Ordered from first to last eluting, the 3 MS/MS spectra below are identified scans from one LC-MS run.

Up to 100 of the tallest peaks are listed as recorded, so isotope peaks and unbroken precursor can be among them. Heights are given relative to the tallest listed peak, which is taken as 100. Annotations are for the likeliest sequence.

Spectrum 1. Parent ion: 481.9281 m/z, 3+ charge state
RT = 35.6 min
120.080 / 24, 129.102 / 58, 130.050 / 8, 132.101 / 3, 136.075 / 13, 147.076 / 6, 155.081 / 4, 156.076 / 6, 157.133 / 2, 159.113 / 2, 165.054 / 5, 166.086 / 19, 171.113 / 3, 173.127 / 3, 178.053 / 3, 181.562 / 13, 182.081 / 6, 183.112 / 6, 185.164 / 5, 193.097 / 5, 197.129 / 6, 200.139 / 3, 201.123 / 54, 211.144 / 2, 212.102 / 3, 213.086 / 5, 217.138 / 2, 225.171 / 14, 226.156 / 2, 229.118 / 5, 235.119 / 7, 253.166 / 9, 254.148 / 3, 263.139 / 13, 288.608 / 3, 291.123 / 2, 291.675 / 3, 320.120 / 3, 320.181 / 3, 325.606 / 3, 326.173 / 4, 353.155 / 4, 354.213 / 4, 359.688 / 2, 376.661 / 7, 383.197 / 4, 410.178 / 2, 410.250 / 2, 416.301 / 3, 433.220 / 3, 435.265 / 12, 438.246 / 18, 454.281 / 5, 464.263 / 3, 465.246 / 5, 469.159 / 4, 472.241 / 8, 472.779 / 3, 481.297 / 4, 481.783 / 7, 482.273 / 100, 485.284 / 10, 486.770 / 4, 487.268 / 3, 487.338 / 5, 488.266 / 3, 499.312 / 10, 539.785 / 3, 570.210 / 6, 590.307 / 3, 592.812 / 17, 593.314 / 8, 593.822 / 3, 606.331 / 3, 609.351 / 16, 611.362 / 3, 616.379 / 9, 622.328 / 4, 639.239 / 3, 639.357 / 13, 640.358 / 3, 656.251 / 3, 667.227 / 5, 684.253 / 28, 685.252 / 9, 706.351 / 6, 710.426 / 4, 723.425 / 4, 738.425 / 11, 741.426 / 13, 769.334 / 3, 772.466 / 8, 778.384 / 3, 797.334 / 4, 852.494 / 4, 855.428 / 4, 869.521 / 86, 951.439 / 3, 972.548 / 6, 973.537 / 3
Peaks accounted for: y(1) = 147.076, y(4) = 472.241, y(6) = 706.351, b(4) = 485.284, b(5)(2+) = 291.675, b(6) = 639.357, b(6)(2+) = 320.181, b(7) = 738.425, b(9) = 972.548, b(9)(2+) = 486.770, b(11)(2+) = 592.812, y(1)-17 = 130.050, b(2)-17 = 253.166, b(6)-17 = 622.328, a(6) = 611.362, a(7) = 710.426, b(9)(2+) 13C = 487.268, b(11)(2+) 13C = 593.314, b(6) 13C = 640.358
Top candidate: IRSQPGVPHPDIQ
How sure: strong, 90%
Modified residues: none | Explained intensity: 15% | Taxon: Homo sapiens | Residues the ladder does not order: I1-Q4, P8-H9, P10-D11

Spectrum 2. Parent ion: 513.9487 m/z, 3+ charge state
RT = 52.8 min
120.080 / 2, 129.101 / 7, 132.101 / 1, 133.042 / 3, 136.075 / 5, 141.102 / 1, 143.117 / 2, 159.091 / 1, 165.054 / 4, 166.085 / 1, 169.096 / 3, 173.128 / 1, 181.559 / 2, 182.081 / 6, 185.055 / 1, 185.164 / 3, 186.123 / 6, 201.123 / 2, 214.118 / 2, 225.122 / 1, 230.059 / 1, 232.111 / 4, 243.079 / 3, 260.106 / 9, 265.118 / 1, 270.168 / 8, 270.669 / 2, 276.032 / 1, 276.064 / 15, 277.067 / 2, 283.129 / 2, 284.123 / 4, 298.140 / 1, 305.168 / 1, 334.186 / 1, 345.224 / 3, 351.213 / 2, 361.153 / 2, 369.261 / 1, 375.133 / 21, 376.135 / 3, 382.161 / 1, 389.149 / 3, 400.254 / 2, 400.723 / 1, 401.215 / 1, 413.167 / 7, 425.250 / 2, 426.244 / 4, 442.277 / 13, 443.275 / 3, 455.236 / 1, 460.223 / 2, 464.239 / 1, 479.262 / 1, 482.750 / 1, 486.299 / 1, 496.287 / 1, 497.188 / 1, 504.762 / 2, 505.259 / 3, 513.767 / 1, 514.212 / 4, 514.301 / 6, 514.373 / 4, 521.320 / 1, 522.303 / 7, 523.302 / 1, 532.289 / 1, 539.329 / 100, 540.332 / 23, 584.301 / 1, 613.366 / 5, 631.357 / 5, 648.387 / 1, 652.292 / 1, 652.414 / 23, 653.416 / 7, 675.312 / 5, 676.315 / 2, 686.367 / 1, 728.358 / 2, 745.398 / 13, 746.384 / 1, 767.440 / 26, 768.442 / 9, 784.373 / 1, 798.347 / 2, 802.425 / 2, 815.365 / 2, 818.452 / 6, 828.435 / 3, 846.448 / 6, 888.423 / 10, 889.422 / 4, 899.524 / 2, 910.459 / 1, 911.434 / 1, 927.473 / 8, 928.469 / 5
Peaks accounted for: y(1) = 132.101, y(3) = 345.224, y(4) = 442.277, y(5) = 539.329, y(5)(2+) = 270.168, y(6) = 652.414, y(7) = 767.440, y(8) = 927.473, y(8)(2+) = 464.239, b(2) = 214.118, b(6) = 613.366, b(8) = 888.423, y(5)-17 = 522.303, y(8)-18(2+) = 455.236, y(9)-18(2+) = 504.762, y(9)-17(2+) = 505.259, b(4)-18 = 425.250, b(5)-18 = 496.287, a(2) = 186.123, int(VC[Carbamidomethyl]-28) = 232.111, int(VC[Carbamidomethyl]) = 260.106, int(C[Carbamidomethyl]D) = 276.064, int(PPR) = 351.213, int(VC[Carbamidomethyl]D) = 375.133, int(C[Carbamidomethyl]DI) = 389.149, int(VKTA) = 400.254, immonium C(cam) = 133.042, y(5)(2+) 13C = 270.669, int(C[Carbamidomethyl]D) 13C = 277.067, int(VC[Carbamidomethyl]D) 13C = 376.135, y(5)-17 13C = 523.302, y(5) 13C = 540.332, y(6) 13C = 653.416, y(7) 13C = 768.442, b(8) 13C = 889.422, y(8) 13C = 928.469
Top candidate: NVKTAVC[Carbamidomethyl]DIPPRGL
How sure: very strong, 99%
Modified residues: carbamidomethylation on C7 | Explained intensity: 68% | Residues the ladder does not order: N1-V2, K3-V6, R12-G13

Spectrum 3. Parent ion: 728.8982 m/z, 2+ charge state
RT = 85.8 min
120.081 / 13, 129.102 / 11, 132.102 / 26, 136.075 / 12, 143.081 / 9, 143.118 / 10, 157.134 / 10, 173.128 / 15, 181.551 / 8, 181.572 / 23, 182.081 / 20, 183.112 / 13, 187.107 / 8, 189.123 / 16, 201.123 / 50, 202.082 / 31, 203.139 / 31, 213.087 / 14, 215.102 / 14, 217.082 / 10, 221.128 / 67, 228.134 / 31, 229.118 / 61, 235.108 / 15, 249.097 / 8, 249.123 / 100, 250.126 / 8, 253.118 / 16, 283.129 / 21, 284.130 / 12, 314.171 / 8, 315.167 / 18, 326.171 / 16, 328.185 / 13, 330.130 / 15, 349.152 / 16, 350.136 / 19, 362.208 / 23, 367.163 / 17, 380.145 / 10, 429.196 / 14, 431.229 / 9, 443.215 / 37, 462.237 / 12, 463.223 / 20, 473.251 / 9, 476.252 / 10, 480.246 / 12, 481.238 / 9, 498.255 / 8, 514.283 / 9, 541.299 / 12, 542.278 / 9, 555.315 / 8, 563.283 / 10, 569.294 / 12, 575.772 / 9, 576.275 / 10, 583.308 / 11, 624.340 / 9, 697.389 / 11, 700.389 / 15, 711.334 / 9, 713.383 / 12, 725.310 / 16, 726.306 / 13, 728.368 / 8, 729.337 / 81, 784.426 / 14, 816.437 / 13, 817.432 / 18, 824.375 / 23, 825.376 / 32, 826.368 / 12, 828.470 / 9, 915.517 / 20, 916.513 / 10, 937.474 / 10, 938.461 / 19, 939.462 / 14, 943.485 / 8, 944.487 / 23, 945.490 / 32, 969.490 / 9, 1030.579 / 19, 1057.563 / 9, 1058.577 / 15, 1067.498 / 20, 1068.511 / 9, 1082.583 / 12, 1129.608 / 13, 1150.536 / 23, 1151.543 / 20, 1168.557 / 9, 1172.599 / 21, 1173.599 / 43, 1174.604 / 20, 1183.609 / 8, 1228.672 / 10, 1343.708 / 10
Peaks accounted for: y(1) = 132.102, y(2) = 203.139, y(7) = 700.389, y(8) = 828.470, y(9) = 915.517, y(11) = 1129.608, y(12) = 1228.672, y(13) = 1343.708, b(2) = 229.118, b(3) = 328.185, b(4) = 443.215, b(5) = 542.278, b(9) = 969.490, b(10) = 1082.583, b(11) = 1183.609, b(9)-18(2+) = 476.252, b(11)-18(2+) = 583.308, a(2) = 201.123, a(5) = 514.283, int(VDV) = 314.171, int(PDL) = 326.171, int(DVD) = 330.130, int(DVDV) = 429.196, int(PDLTA) = 498.255, int(PDLTAA) = 569.294, y(9) 13C = 916.513
Top candidate: IDVDVSKPDLTAAL
How sure: very strong, 99%
Modified residues: none | Explained intensity: 25% | Taxon: Homo sapiens | Residues the ladder does not order: P8-D9

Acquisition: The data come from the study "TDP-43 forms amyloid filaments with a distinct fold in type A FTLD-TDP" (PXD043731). The sample was obtained from Homo sapiens. Enzyme: chymotrypsin. MS/MS on Orbitrap Eclipse, fragmentation by HCD.